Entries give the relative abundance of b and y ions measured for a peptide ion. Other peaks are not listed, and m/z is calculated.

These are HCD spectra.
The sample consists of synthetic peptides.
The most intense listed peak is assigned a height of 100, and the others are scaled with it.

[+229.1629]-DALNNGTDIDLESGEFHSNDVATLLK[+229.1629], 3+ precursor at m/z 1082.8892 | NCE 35
[345.197,39] <b1>
[376.276,100] <y1>
[416.234,35] <b2>
[489.360,46] <y2>
[529.318,38] <b3>
[602.444,26] <y3>
[643.361,32] <b4>
[663.883,18] <y10 2+>
[703.492,42] <y4>
[757.404,25] <b5>
[774.529,51] <y5>
[814.426,17] <b6>
[873.597,32] <y6>
[915.473,9] <b7>
[988.624,16] <y7>
[1029.484,9] <b17 2+>
[1030.500,69] <b8>
[1102.667,23] <y8>
[1143.584,23] <b9>
[1187.535,16] <b20 2+>
[1189.699,52] <y9>
[1258.611,65] <b10>
[1326.758,18] <y10>
[1371.695,15] <b11>
[1500.738,16] <b12>
[1773.834,13] <b15>
[1920.902,11] <b16>

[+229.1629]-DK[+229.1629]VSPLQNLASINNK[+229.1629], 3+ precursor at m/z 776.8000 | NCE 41
[345.197,73] <b1>
[351.731,15] <b2 2+>
[376.276,78] <y1>
[401.265,15] <b3 2+>
[444.781,54] <b4 2+>
[490.319,39] <y2>
[493.308,13] <b5 2+>
[549.850,59] <b6 2+>
[604.362,66] <y3>
[613.879,79] <b7 2+>
[670.901,100] <b8 2+>
[702.455,18] <b2>
[717.446,22] <y4>
[727.443,17] <b9 2+>
[762.961,4] <b10 2+>
[801.523,16] <b3>
[804.478,42] <y5>
[806.477,4] <b11 2+>
[875.515,35] <y6>
[888.555,20] <b4>
[985.608,3] <b5>
[988.599,7] <y7>
[1098.692,13] <b6>
[1102.642,8] <y8>
[1226.751,5] <b7>

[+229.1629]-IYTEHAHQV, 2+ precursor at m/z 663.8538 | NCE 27
[246.145,9] <y2>
[343.254,7] <b1>
[383.204,28] <y3>
[437.237,3] <b5 2+>
[454.241,6] <y4>
[472.756,8] <b6 2+>
[541.285,74] <b7 2+>
[605.314,100] <b8 2+>
[736.408,11] <b4>
[873.467,18] <b5>
[944.504,38] <b6>
[984.453,3] <y8>
[1081.563,10] <b7>

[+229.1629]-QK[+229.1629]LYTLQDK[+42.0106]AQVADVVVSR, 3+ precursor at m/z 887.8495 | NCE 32
[175.119,7] <y1>
[262.151,8] <y2>
[358.229,7] <b1>
[361.219,11] <y3>
[414.789,13] <b3 2+>
[460.288,16] <y4>
[496.321,30] <b4 2+>
[546.845,46] <b5 2+>
[559.356,51] <y5>
[603.387,37] <b6 2+>
[667.416,52] <b7 2+>
[674.383,22] <y6>
[715.487,5] <b2>
[724.929,100] <b8 2+>
[745.420,59] <y7>
[809.982,85] <b9 2+>
[828.571,6] <b3>
[844.489,45] <y8>
[845.501,91] <b10 2+>
[909.530,51] <b11 2+>
[959.064,17] <b12 2+>
[972.547,39] <y9>
[991.634,9] <b4>
[994.583,7] <b13 2+>
[1043.584,50] <y10>
[1052.096,19] <b14 2+>
[1092.682,9] <b5>
[1205.766,9] <b6>
[1213.690,30] <y11>
[1244.215,11] <b18 2+>
[1328.717,25] <y12>
[1333.824,5] <b7>
[1456.775,5] <y13>